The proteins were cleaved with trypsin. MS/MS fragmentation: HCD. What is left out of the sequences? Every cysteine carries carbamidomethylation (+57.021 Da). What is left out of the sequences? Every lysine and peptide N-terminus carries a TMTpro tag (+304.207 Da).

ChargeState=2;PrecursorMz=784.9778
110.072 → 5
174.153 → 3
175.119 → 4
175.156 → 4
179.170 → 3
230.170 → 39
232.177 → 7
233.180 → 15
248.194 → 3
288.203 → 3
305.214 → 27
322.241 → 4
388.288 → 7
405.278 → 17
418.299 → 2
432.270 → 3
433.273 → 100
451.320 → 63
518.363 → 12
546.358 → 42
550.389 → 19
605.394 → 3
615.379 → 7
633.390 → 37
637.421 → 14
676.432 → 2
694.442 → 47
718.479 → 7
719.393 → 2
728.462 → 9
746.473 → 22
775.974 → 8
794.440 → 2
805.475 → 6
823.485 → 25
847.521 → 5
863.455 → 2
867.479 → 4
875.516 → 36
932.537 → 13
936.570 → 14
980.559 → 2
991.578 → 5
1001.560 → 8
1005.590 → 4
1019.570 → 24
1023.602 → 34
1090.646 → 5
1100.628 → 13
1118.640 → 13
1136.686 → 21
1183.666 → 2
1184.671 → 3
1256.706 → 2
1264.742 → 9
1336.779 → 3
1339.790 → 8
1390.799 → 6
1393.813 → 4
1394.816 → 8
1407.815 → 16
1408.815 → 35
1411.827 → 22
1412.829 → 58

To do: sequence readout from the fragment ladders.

The precursor appears at m/z 784.9778 with charge 2+; its neutral mass is 1567.941 Da.

The y ladder begins at 19.018 (water plus a proton) and is read from the C-terminus:
y1 451.320: +432.302 = K(+304.21)
y2 550.389: +99.069 = V
y3 637.421: +87.032 = S
y4 694.442: +57.021 = G
y5 823.485: +129.043 = E
y6 936.570: +113.085 = L/I
y7 1023.602: +87.032 = S
y8 1136.686: +113.084 = L/I
Beyond the last y ion, up to the whole peptide (MH+): 432.26 = Q with the terminal +304.21

Starting from a proton (1.007), the b series reads from the N-terminus:
b1 433.273: +432.266 = Q with the terminal +304.21
b2 546.358: +113.085 = L/I
b3 633.390: +87.032 = S
b4 746.473: +113.083 = L/I
b5 875.516: +129.043 = E
b6 932.537: +57.021 = G
b7 1019.570: +87.033 = S
b8 1118.640: +99.070 = V
Spacing between the final b ion and MH+ minus water: 432.30 = K(+304.21)

Match = QISLEGSVK, mass (calc.) = 1567.943 Da. These steps cannot tell L from I.

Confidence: near certain, 99%
Ions assigned: 433.273 -> b(1), 451.320 -> y(1), 694.442 -> y(4), 546.358 -> b(2), 633.390 -> b(3), 875.516 -> b(5), 1023.602 -> y(7), 305.214 -> intact tag, 823.485 -> y(5), 1019.570 -> b(7), 746.473 -> b(4), 1136.686 -> y(8), 550.389 -> y(2), 405.278 -> a(1), 637.421 -> y(3), 936.570 -> y(6), 1118.640 -> b(8), 932.537 -> b(6), 1100.628 -> b(8)-18, 518.363 -> a(2), 728.462 -> b(4)-18, 1001.560 -> b(7)-18, 775.974 -> prec-18^2, 615.379 -> b(3)-18, 718.479 -> a(4), 805.475 -> y(5)-18, 847.521 -> a(5), 1090.646 -> a(8), 991.578 -> a(7), 1005.590 -> y(7)-18, 605.394 -> a(3), 676.432 -> y(4)-18